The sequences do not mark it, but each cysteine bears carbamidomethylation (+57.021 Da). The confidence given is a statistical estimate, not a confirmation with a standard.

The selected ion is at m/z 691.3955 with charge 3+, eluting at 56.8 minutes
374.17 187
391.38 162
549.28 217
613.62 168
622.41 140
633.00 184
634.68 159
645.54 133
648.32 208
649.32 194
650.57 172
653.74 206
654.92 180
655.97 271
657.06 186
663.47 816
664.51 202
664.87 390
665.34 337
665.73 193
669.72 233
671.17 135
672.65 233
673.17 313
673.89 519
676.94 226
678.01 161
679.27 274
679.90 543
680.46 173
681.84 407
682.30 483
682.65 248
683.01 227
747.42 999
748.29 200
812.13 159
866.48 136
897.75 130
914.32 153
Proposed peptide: KVIVTGVGQIGCIPYQLAR, probability 60% or another sequence or form, probability 40%
Observed mass: 2071.165 Da
Annotated peaks:
* 663.47 = b13²⁺
* 747.42 = y6
* 748.29 = y6+i
* 866.48 = y16²⁺
* 914.32 = b17²⁺ or y17-H2O²⁺

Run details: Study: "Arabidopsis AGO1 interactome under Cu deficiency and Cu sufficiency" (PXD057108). Organism(s): Arabidopsis thaliana. Sample conditions: strain: Col-0; material: seedlings; time: 12 days growth; extract: Strep-Tactin affinity purification of TST-AGO1 complexes. The proteins were cleaved with trypsin. Fragment spectra were generated by CID and measured on Orbitrap Fusion. Fragments were measured at unit resolution, so match them within 0.5 m/z.